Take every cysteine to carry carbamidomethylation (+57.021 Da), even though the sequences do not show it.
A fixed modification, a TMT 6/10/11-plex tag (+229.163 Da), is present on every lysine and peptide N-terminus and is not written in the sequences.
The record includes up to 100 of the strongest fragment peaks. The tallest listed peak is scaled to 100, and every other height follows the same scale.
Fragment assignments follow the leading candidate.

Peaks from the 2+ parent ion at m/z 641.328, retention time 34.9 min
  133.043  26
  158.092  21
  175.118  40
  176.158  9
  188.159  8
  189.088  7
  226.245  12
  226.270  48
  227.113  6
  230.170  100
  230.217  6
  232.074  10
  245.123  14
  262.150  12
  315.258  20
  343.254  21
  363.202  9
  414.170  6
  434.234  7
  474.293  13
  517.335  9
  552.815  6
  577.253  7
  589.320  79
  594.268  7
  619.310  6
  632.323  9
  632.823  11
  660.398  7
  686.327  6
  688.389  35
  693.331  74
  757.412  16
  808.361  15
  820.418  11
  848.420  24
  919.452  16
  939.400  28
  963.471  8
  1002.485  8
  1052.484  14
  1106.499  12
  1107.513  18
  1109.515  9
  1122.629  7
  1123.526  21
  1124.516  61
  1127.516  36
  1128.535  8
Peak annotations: y1 +R = 175.118 | y2 +S = 262.150 | y3 +T = 363.202 | y4 +A = 434.234 | y5 +C = 594.268 | y6 +V = 693.331 | y7 +D = 808.361 | y8 +M = 939.400 | b1 +L = 343.254 | b2 +M = 474.293 | b3 +D = 589.320 | b4 +V = 688.389 | b5 +C = 848.420 | b6 +A = 919.452 | y1-NH3 = 158.092 | y2-NH3 = 245.123 | b7-H2O = 1002.485 | a1 = 315.258 | a4 = 660.398 | precursor-H2O 2+ = 632.323 | internal-TS = 189.088 | internal-CA = 232.074 | Imm-C(cam) = 133.043 | intact tag = 230.170 | precursor-H2O 2+ isotope = 632.823
Best hit: LMDVCATSR (99%)
Modified residues: only the fixed ones | Chemical formula: C49[13C]4H93N14[15N]O17S2 | Monoisotopic mass: 1280.6420 Da | Share of listed intensity explained: 64% | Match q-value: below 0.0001 | Source protein: Cyclin-dependent kinase 4 (CDK4, P11802) | Protein positions: 74-82 | Organism: Homo sapiens

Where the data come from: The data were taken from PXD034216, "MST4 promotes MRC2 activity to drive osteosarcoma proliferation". organism=Homo sapiens. The sample: strain: SaOS-2; material: osteosarcoma cells; tmt mix: MST4 overexpression and empty vector control, three replicates each. Enzymatic digestion was performed using trypsin. MS instrument: Orbitrap Fusion | fragmentation: HCD.